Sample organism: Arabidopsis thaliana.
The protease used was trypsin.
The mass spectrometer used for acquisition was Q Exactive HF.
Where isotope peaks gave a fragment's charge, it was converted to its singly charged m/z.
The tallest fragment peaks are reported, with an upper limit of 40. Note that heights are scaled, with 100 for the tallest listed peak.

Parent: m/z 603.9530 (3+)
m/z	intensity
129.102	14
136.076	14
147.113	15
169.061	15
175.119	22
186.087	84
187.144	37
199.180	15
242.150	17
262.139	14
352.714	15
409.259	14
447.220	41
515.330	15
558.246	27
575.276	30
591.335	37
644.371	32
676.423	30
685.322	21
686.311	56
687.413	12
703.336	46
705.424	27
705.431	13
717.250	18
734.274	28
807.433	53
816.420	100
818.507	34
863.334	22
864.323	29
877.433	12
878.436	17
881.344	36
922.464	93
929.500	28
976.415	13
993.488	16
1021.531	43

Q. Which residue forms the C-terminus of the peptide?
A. The residue is lysine (K).

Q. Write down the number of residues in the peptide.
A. The peptide is 16 residues long.

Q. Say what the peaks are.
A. [(147.113, "y1 +K"), (262.139, "y2 +D"), (447.220, "y4 +GQ"), (575.276, "y5 +Q"), (703.336, "y6 +Q"), (816.420, "y7 +L"), (929.500, "y8 +I"), (734.274, "b7"), (881.344, "b8 +F"), (129.102, "y1-H2O"), (558.246, "y5-NH3"), (685.322, "y6-H2O"), (686.311, "y6-NH3"), (717.250, "b7-NH3"), (863.334, "b8-H2O"), (864.323, "b8-NH3"), (976.415, "b9-H2O"), (186.087, "internal QG"), (242.150, "internal LQ")]

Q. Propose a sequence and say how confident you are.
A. QATM[Oxidation]NDGFILQQGQDK (prob. 99%)

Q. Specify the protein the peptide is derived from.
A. Acetyl-CoA carboxylase 1 (ACC1, Q38970), residues 1313 to 1328 (not unique: other genes encoding it, 3).

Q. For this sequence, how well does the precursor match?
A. The calculated m/z comes out at 603.9527, for an error of +0.5 ppm.